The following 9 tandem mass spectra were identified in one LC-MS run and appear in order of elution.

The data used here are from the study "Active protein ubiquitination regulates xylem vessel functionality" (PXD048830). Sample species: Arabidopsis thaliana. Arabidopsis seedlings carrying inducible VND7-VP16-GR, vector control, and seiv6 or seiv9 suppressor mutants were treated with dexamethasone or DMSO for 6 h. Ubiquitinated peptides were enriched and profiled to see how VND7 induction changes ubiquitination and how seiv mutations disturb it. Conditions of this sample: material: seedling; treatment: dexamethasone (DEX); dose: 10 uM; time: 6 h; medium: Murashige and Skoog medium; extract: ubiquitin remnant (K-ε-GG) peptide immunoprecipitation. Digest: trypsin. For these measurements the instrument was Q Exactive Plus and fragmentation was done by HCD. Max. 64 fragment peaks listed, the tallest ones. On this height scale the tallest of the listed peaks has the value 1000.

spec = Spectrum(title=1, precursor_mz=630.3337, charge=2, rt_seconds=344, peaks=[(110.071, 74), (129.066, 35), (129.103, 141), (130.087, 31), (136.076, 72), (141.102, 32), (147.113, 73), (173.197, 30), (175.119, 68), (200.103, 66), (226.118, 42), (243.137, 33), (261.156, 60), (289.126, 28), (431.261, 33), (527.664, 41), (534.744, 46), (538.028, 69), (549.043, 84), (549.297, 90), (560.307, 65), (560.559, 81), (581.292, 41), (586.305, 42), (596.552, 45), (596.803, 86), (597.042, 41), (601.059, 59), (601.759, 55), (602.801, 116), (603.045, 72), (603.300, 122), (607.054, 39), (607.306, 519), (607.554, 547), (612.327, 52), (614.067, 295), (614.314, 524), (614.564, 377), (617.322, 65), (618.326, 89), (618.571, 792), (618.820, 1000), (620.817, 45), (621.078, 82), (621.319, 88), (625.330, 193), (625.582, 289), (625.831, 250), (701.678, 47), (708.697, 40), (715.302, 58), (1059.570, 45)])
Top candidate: GAAAK[+114.0429]QGEGLNK isolated at M+2
Match confidence: very likely, 85%
PTMs: a diglycine remnant of ubiquitin on K5
Explained intensity: 11%
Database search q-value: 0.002
Labelled peaks:
129.066 → b2
129.103 → y1-H2O
130.087 → y1-NH3
147.113 → y1
200.103 → b3
261.156 → y2
431.261 → y4
560.307 → y5
617.322 → y6
618.326 → y6 13C
620.817 → precursor-NH3^2
621.319 → precursor-NH3^2 13C

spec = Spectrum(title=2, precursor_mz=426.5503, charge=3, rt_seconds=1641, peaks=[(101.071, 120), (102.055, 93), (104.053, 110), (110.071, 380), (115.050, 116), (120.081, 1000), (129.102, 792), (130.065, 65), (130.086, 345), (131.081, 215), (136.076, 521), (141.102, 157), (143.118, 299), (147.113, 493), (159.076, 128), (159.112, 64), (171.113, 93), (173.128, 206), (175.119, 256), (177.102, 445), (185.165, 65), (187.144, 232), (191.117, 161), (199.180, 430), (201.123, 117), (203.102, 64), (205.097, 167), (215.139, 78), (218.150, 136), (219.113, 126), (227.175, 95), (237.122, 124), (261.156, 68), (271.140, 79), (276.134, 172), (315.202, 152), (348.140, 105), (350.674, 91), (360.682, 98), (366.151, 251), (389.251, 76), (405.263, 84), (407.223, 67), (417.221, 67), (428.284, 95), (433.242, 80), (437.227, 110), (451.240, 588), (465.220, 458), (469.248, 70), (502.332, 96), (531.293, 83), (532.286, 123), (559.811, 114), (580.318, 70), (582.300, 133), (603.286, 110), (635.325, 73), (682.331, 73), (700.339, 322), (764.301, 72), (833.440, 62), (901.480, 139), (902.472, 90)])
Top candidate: HNNVIPN[+0.9840]GHFK
Match confidence: very likely, 95%
PTMs: deamidation on N7
Explained intensity: 37%
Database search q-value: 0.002
Labelled peaks:
110.071 → Imm-H
120.081 → Imm-F
129.102 → y1-H2O
130.086 → y1-NH3
147.113 → y1
348.140 → b3-H2O
350.674 → y6^2
366.151 → b3
437.227 → a4
465.220 → b4
603.286 → y5
700.339 → y6

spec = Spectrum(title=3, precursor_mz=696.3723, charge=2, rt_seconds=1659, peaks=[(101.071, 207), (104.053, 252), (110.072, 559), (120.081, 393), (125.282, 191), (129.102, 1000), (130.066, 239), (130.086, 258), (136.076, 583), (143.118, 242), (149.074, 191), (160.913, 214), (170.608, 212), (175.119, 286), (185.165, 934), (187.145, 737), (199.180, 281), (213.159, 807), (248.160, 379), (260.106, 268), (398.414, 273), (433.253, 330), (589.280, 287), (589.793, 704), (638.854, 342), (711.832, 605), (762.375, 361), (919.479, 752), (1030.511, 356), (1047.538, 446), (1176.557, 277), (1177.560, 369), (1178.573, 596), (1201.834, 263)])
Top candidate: LVMQSK[+114.0429]INDTK isolated at M+1
Match confidence: very likely, 90%
PTMs: a diglycine remnant of ubiquitin on K6
Explained intensity: 47%
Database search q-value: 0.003
Labelled peaks:
101.071 → Imm-Q
104.053 → Imm-M
129.102 → y1-H2O
130.086 → y1-NH3
185.165 → a2
213.159 → b2
248.160 → y2
589.793 → y9^2
919.479 → y7
1030.511 → y8-NH3
1047.538 → y8
1178.573 → y9

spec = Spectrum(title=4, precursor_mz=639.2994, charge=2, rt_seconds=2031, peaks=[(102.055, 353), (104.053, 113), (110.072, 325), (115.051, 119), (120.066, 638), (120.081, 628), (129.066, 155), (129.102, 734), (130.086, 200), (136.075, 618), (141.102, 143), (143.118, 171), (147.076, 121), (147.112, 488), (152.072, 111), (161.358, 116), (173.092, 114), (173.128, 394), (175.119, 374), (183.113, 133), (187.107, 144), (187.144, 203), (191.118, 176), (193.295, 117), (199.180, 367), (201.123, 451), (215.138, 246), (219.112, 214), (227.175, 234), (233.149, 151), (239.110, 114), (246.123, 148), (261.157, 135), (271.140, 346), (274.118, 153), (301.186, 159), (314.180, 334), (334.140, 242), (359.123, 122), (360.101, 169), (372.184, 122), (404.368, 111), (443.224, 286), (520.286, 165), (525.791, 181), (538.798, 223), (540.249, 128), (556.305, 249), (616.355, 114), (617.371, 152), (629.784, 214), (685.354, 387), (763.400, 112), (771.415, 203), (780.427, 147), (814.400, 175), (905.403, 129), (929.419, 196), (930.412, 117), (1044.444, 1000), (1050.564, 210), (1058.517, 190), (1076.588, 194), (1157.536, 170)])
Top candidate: AK[+114.0429]ELEEDDLT isolated at M+1
Match confidence: near certain, 99%
PTMs: a diglycine remnant of ubiquitin on K2
Explained intensity: 30%
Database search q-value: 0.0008
Labelled peaks:
102.055 → y1-H2O
120.066 → y1
215.138 → y2-H2O
233.149 → y2
314.180 → b2
360.101 → EDD internal
443.224 → b3
556.305 → b4
629.784 → precursor-H2O^2
685.354 → b5
814.400 → b6
929.419 → b7
1044.444 → b8
1157.536 → b9

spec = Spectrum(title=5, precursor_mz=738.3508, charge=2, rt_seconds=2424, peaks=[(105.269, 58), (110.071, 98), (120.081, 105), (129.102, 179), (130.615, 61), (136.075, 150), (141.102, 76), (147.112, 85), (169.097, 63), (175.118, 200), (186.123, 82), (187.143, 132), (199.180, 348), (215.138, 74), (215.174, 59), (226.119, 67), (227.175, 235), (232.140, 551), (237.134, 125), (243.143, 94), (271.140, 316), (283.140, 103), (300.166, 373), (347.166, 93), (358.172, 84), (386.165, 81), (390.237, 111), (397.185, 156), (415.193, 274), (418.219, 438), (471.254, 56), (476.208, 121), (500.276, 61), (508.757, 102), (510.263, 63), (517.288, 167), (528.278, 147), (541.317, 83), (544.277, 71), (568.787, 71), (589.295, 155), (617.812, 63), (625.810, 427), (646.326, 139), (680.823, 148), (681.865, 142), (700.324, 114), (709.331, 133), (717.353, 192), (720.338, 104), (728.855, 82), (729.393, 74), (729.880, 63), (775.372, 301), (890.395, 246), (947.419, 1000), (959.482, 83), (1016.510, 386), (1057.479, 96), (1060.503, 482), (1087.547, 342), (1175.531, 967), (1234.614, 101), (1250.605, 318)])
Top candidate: GK[+114.0429]DLGDEEVWGR isolated at M+1
Match confidence: near certain, 99%
PTMs: a diglycine remnant of ubiquitin on K2
Explained intensity: 51%
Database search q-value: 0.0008
Labelled peaks:
175.118 → y1
232.140 → y2
283.140 → b2-NH3
300.166 → b2
358.172 → K[+114.0429]D internal
397.185 → b3-H2O
415.193 → b3
418.219 → y3
471.254 → K[+114.0429]DL internal
510.263 → b4-H2O
517.288 → y4
528.278 → b4
646.326 → y5
700.324 → b6
709.331 → y11^2
775.372 → y6
890.395 → y7
947.419 → y8
1057.479 → b9
1060.503 → y9
1175.531 → y10

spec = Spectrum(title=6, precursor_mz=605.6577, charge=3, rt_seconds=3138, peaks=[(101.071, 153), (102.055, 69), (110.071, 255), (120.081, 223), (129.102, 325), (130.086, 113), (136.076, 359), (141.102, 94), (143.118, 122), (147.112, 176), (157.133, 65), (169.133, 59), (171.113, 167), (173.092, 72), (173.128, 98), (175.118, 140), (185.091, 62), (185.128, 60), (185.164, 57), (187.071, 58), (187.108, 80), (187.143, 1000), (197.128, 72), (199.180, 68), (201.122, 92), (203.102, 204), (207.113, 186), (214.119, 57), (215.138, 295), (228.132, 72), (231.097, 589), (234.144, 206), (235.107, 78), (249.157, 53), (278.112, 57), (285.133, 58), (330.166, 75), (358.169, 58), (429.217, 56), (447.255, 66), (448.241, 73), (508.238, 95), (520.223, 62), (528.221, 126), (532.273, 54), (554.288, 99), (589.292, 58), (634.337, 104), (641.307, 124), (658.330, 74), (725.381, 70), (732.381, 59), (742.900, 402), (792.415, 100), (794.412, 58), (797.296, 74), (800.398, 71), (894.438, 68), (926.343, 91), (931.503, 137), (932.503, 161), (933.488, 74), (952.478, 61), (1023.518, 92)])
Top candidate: TEVPVK[+114.0429]DPSLSVVDSK isolated at M+1
Match confidence: very likely, 90%
PTMs: a diglycine remnant of ubiquitin on K6
Explained intensity: 32%
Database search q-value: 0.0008
Labelled peaks:
102.055 → Imm-E
129.102 → y1-H2O
130.086 → y1-NH3
147.112 → y1
203.102 → a2
231.097 → b2
234.144 → y2
330.166 → b3
448.241 → y4
554.288 → PVK[+114.0429]D internal
634.337 → y6
742.900 → y13^2
931.503 → y9
932.503 → y9 13C

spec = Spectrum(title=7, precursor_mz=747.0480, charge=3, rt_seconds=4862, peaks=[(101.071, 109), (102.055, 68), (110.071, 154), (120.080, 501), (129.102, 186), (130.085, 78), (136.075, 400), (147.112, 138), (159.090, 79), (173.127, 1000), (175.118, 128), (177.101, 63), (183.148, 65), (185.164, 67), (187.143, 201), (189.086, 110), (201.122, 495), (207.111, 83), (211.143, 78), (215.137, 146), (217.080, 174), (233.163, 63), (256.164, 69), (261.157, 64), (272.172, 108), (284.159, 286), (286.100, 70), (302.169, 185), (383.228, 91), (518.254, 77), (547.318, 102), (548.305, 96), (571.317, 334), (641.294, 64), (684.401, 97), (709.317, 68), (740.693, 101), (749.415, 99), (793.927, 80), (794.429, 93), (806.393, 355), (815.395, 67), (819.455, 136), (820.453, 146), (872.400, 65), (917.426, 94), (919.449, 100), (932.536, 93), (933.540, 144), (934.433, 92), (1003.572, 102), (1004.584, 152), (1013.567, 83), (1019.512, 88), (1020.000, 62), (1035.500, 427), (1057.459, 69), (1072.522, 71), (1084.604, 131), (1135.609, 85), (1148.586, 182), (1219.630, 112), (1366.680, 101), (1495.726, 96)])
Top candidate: TDSFLSPYEIASK[+114.0429]LPTTPR isolated at M+2
Match confidence: very likely, 85%
PTMs: a diglycine remnant of ubiquitin on K13
Explained intensity: 25%
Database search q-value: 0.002
Labelled peaks:
102.055 → Imm-E
120.080 → Imm-F
136.075 → Imm-Y
175.118 → y1
189.086 → a2
217.080 → b2
272.172 → y2
286.100 → b3-H2O
571.317 → y5
684.401 → y6
793.927 → y13^2
794.429 → y13^2 13C
1013.567 → y8
1084.604 → y9

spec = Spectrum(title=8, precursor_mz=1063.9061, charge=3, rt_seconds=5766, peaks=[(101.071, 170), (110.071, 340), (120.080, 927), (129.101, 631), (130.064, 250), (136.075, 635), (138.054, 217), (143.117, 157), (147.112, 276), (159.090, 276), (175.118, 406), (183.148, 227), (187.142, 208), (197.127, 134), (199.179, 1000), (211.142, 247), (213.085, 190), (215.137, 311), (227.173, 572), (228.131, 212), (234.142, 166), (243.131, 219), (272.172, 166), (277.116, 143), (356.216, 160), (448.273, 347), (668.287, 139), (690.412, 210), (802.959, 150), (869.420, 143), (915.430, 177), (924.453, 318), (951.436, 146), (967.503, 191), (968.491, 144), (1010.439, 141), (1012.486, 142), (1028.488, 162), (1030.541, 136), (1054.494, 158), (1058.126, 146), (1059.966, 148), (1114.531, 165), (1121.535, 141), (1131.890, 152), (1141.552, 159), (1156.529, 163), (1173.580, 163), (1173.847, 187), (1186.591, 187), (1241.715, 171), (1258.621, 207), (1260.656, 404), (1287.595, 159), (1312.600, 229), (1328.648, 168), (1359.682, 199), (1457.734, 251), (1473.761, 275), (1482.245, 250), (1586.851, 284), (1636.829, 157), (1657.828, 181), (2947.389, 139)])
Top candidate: IIETAGENEALLFEALNVNDELVK[+114.0429]TLSK isolated at M+2
Match confidence: very likely, 90%
PTMs: a diglycine remnant of ubiquitin on K24
Explained intensity: 37%
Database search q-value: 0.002
Labelled peaks:
120.080 → Imm-F
129.101 → y1-H2O
147.112 → y1
199.179 → a2
227.173 → b2
234.142 → y2
356.216 → b3
448.273 → y4
690.412 → y5
967.503 → y16^2
1028.488 → b10
1141.552 → b11
1260.656 → y10
1473.761 → y12
1586.851 → y13

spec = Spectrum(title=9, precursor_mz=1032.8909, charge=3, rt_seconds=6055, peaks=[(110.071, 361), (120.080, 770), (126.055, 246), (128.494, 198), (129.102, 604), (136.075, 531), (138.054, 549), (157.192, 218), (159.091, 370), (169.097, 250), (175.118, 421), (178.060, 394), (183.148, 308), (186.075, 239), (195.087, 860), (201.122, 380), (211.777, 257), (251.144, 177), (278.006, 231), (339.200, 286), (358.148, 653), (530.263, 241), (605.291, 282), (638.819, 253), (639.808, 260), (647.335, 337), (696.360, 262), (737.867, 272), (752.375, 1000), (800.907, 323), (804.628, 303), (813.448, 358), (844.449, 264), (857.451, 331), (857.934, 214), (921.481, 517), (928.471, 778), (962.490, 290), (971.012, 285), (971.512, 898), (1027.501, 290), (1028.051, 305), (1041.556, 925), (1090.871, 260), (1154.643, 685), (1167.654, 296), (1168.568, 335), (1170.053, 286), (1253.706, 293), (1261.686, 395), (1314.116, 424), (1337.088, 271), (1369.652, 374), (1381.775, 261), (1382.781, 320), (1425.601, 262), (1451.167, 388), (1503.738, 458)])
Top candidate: HAM[+15.9949]EIIHLLSDLNPIQVIIDAIVNSGPR isolated at M+2
Match confidence: very likely, 85%
PTMs: oxidation on M3
Explained intensity: 41%
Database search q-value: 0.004
Labelled peaks:
110.071 → Imm-H
175.118 → y1
339.200 → PIQ internal
530.263 → y5
638.819 → b11^2
752.375 → b13^2
800.907 → b14^2
813.448 → y8
857.451 → b15^2
921.481 → b16^2
928.471 → y9
962.490 → b17-NH3^2
971.012 → b17^2
971.512 → b17^2 13C
1041.556 → y10
1154.643 → y11
1253.706 → y12
1381.775 → y13
1382.781 → y13 13C
1503.738 → b13